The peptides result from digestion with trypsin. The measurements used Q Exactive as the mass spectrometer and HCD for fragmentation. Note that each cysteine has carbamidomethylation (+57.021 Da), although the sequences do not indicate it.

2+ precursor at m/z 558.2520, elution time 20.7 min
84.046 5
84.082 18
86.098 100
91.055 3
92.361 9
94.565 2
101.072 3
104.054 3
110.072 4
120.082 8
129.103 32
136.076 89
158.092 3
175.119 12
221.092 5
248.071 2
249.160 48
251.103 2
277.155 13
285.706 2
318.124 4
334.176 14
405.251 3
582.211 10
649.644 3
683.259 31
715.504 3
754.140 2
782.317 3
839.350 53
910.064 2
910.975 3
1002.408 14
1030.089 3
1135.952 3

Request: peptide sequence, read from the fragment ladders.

Charge 2+ and m/z 558.2520 put the neutral mass of the precursor at 1114.489 Da.

Stepping through the y ions from the C-terminus, beginning from water plus a proton (19.018):
y1 175.119: +156.101 = R
y(n) 582.211: +407.092 = a gap of unknown composition
y(n) 683.259: +101.048 = T
y(n) 782.317: +99.058 = V
y(n) 839.350: +57.033 = G
y(n) 1002.408: +163.058 = Y
What remains between the final y ion and the whole peptide (MH+)? 113.09 = L/I

Series: b; read from: N-terminus; start: a proton (1.007):
b2 277.155: +276.148 = tentatively L/I + Y, order unknown
b3 334.176: +57.021 = G

That gives LYGVT[407.092 Da]R; these steps do not settle the rest. I and L are not distinguished.

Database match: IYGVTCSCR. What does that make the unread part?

C(cam)SC(cam) accounts for the 407.092 gap (calc. 407.093).
Total: 1114.490 Da calculated, 1114.489 Da from the precursor.

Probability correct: 0.99
What each peak is:
175.119 → y1
582.211 → y4
683.259 → y5
782.317 → y6
839.350 → y7
1002.408 → y8
277.155 → b2
334.176 → b3
158.092 → y1-NH3
318.124 → y2-NH3
249.160 → a2
221.092 → int. YG
248.071 → int. CS
86.098 → imm L/I
136.076 → imm Y